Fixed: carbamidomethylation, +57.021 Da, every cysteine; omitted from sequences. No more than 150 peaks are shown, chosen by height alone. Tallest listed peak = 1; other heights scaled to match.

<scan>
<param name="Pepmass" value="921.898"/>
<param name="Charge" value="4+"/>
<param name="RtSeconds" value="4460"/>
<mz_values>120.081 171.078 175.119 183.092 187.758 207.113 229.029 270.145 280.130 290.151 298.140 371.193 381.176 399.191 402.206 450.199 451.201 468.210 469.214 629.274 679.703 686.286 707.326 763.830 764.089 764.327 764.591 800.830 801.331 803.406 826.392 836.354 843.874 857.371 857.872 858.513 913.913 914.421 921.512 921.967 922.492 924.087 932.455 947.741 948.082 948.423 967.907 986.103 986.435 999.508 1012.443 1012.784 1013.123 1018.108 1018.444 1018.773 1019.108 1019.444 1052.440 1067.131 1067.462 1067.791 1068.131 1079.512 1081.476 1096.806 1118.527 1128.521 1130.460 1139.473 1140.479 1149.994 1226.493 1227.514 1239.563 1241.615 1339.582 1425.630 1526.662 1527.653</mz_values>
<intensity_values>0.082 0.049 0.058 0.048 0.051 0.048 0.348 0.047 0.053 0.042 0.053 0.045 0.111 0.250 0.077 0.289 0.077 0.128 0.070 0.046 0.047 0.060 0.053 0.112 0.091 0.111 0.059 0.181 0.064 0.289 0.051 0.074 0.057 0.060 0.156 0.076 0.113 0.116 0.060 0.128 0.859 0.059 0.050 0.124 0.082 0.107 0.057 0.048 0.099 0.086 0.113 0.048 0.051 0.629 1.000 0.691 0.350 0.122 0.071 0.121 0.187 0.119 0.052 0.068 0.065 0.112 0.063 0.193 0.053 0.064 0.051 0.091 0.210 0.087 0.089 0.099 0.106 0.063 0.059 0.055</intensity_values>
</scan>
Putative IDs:
1) (pyro)-QSVTSFPDADAFHHQVHDDDLLSSSEEECKDR	90%
Modified residues: cyclisation to pyroglutamate on the N-terminus | Explained intensity: 48% | Backbone bonds with an ion: 15 of 31 | Source protein: Emerin (EMD, P50402) | Location: 119-150 | Precursor neutral mass: 3683.563 Da
Peak annotations:
mz,ion
120.081,immonium F
171.078,a2
175.119,y1
270.145,a3
280.130,b3-H2O
290.151,y2
298.140,b3
371.193,a4
381.176,b4-H2O
399.191,b4
468.210,b5-H2O
469.214,b5-H2O iso1
707.326,y5
836.354,y6
967.907,y16++
1018.108,y26+++
1018.444,y26+++ iso1
1018.773,y26+++ iso2
1019.108,y26+++ iso3
1052.440,y8
1067.131,y27+++
1067.462,y27+++ iso1
1067.791,y27+++ iso2
1068.131,y27+++ iso3
1081.476,y18++
1139.473,y9
1140.479,y9 iso1
1149.994,y19++
1226.493,y10
1339.582,y11
1526.662,y26++

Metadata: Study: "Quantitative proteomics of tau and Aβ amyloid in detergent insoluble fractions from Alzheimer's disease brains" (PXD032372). The sample was sourced from Homo sapiens. Sample details: material: frontal cortex; clinical group: Alzheimer's disease. The digest was prepared with trypsin. The spectra come from Orbitrap Eclipse, and fragmentation was by HCD.